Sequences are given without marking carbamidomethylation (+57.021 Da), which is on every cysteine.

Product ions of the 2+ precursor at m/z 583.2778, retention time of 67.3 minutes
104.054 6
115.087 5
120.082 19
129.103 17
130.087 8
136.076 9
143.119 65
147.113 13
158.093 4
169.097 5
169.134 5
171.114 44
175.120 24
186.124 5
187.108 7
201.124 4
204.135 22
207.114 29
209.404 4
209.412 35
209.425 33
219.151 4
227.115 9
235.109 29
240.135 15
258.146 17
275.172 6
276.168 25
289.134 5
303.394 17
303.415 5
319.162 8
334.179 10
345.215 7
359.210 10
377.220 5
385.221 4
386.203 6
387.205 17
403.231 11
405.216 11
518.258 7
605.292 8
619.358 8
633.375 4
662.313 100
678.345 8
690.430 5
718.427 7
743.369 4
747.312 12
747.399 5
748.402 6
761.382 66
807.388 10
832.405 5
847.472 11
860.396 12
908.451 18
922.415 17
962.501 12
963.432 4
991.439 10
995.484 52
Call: SRDEMQLMR
How sure: highly likely
Modified residues: none
Calculated monoisotopic mass: 1164.5380 Da
Precursor mass error: +2.6 ppm
Share of listed intensity explained: 12%
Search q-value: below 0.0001
From protein: GH19483p (Dmel\CG9581, Q9W5W7)
Protein positions: 270-278
Residues the ladder does not order: S1-R2, M5-Q6
Interpreted peaks:
104.054 6 immonium M
115.087 5 ?
120.082 19 ?
129.103 17 ?
130.087 8 ?
136.076 9 ?
143.119 65 ?
147.113 13 ?
158.093 4 y1-NH3
169.097 5 ?
169.134 5 ?
171.114 44 ?
175.120 24 y1
186.124 5 ?
187.108 7 ?
201.124 4 ?
204.135 22 ?
207.114 29 ?
209.404 4 ?
209.412 35 ?
209.425 33 ?
219.151 4 ?
227.115 9 b2-NH3
235.109 29 ?
240.135 15 ?
258.146 17 ?
275.172 6 ?
276.168 25 ?
289.134 5 y2-NH3
303.394 17 ?
303.415 5 ?
319.162 8 ?
334.179 10 ?
345.215 7 ?
359.210 10 ?
377.220 5 ?
385.221 4 ?
386.203 6 ?
387.205 17 ?
403.231 11 ?
405.216 11 ?
518.258 7 ?
605.292 8 ?
619.358 8 ?
633.375 4 ?
662.313 100 ?
678.345 8 y5
690.430 5 ?
718.427 7 ?
743.369 4 ?
747.312 12 b6
747.399 5 ?
748.402 6 ?
761.382 66 ?
807.388 10 y6
832.405 5 a7
847.472 11 ?
860.396 12 b7
908.451 18 ?
922.415 17 y7
962.501 12 ?
963.432 4 ?
991.439 10 b8
995.484 52 ?
Probable second peptide in the scan: AVSFVGSDQAGK [z=2] - 147.113 y1, 171.114 b2, 204.135 y2, 258.146 b3, 275.172 y3, 403.231 y4, 405.216 b4, 518.258 y5, 605.292 y6, 662.313 y7, 761.382 y8, 908.451 y9, 995.484 y10

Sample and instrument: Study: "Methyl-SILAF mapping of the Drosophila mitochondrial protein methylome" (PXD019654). Origin (species): Drosophila melanogaster. The peptides come from proteins digested with trypsin. Spectra were acquired by HCD fragmentation.